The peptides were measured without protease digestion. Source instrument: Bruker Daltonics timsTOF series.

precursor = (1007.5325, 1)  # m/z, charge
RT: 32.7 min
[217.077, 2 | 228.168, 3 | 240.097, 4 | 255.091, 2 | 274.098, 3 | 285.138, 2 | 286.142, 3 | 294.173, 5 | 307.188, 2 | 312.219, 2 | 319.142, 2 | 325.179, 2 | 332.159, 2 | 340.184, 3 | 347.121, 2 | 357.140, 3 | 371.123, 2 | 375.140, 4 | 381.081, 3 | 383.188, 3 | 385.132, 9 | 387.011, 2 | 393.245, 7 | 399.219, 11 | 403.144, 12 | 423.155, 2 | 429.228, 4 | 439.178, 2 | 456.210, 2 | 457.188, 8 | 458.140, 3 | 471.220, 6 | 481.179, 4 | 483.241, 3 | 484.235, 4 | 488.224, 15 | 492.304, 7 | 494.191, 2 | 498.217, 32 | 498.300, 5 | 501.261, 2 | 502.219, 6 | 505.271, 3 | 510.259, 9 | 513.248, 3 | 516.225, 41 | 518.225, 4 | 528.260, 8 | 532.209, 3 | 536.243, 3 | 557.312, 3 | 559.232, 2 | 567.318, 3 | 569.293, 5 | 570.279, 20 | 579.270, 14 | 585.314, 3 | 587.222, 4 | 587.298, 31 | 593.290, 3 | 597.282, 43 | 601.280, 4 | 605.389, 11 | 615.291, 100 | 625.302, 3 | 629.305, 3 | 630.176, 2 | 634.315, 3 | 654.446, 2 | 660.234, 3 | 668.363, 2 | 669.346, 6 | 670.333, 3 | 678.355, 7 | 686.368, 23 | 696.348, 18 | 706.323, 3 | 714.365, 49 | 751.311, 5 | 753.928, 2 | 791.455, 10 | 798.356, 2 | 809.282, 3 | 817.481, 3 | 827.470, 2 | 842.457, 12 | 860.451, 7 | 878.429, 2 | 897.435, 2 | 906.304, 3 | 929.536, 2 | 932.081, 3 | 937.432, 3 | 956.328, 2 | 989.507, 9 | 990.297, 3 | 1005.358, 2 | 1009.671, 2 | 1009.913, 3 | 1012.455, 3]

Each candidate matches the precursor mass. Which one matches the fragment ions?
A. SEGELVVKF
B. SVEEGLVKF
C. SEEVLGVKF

A

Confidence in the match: 99%
Labelled peaks: 217.077 = b2, 228.168 = int VK, 274.098 = b3, 294.173 = y2, 312.219 = int LVV, 375.140 = a4, 385.132 = b4-H2O, 393.245 = y3, 399.219 = int GELV, 403.144 = b4, 488.224 = a5, 492.304 = y4, 498.217 = b5-H2O, 516.225 = b5, 587.298 = a6, 597.282 = b6-H2O, 605.389 = y5, 615.291 = b6, 686.368 = a7, 696.348 = b7-H2O, 714.365 = b7, 791.455 = y7, 842.457 = b8, 989.507 = p-H2O